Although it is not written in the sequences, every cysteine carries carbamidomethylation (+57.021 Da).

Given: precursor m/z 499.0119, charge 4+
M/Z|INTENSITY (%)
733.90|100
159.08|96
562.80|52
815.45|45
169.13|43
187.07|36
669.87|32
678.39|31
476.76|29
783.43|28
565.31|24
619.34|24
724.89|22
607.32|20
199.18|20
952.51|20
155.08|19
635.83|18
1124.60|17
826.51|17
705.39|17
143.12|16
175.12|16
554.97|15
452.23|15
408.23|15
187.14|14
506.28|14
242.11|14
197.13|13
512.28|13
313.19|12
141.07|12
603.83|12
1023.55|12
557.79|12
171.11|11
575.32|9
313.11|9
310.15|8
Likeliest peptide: DASGPVGATITAHHLLYNR (0.99)
Mods: none
Molecular formula: C87H137N27O27
Calculated mass: 1992.0177 Da
Mass error: +0.4 ppm
Bonds covered: 15 of 18
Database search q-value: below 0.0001
Species: Cupriavidus necator
Precursor neutral mass: 1992.018 Da
Fragment ions:
155.08  internal GP
159.08  a2
169.13  internal PV-CO
175.12  y1
187.07  b2
197.13  internal PV
242.11  internal SGP
310.15  internal TAH
313.11  b4-H2O
408.23  y6++
452.23  y3
476.76  y7++
512.28  y8++
554.97  y15+++
562.80  y9++
565.31  y4
619.34  y10++
669.87  y11++
678.39  y5
705.39  y12++
724.89  y13-H2O++
733.90  y13++
783.43  y14++
815.45  y6
952.51  y7
1023.55  y8
1124.60  y9

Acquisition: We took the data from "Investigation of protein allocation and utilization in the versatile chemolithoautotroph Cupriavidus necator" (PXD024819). Sample origin: Cupriavidus necator H16. Recorded for this sample: strain: H16 (DSM 428); genome: GCA_000009285.2; material: whole cells; setting: chemostat steady state; medium: minimal medium, ammonium limitation (fructose carbon source); dilution rate: 0.25 per hour. Proteolytic enzyme: trypsin. Acquired on Q Exactive HF with HCD.